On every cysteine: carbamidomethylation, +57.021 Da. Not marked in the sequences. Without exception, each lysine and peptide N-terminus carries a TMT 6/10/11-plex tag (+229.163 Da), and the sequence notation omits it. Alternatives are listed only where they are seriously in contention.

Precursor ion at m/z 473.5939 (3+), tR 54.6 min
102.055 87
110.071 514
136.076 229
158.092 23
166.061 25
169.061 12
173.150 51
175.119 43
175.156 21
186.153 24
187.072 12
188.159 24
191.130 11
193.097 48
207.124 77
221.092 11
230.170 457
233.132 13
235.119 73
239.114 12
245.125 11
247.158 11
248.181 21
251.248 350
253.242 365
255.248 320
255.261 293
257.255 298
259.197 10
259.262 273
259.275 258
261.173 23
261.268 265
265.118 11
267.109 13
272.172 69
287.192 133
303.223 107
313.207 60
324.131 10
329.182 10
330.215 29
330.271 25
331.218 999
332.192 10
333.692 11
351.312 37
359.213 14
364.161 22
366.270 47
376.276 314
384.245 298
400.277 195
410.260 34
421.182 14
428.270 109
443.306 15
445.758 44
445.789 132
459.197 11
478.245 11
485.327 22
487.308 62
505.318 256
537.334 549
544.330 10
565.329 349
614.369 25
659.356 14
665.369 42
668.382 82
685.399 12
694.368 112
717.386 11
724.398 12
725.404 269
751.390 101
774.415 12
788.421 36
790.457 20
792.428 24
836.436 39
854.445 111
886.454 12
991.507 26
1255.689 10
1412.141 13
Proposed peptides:
* TPHEGYEK - 99%
Formula: C58[13C]8H101N13[15N]2O19
Calculated mass: 1417.7607 Da
Bond coverage: 7 of 7
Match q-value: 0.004
Measured neutral mass: 1417.760 Da
Termini: one end was not made by the enzyme
Stretches of unproven order: none
Identified fragments: imm(E) = 102.055 | imm(H) = 110.071 | imm(Y) = 136.076 | internal-EG-H2O = 169.061 | internal-EG = 187.072 | internal-GY-CO = 193.097 | internal-PH-CO = 207.124 | internal-GY = 221.092 | cleaved tag = 230.170 | internal-PH = 235.119 | internal-HE-CO = 239.114 | internal-HE = 267.109 | a1 = 303.223 | internal-HEG = 324.131 | b1 = 331.218 | internal-PHE = 364.161 | y1 = 376.276 | a2 = 400.277 | b2-H2O = 410.260 | internal-PHEG = 421.182 | b2 = 428.270 | y2-H2O = 487.308 | y2 = 505.318 | a3 = 537.334 | b3 = 565.329 | y3 = 668.382 | b4 = 694.368 | y4 = 725.404 | b5 = 751.390 | y5-H2O = 836.436 | y5 = 854.445 | y6 = 991.507

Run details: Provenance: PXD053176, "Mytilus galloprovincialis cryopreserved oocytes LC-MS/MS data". Taxon: Mytilus galloprovincialis. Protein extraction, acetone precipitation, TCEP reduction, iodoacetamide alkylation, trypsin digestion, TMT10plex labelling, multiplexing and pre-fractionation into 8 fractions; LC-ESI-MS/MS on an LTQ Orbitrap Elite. Protease used: trypsin. Spectrometer: LTQ Orbitrap Elite.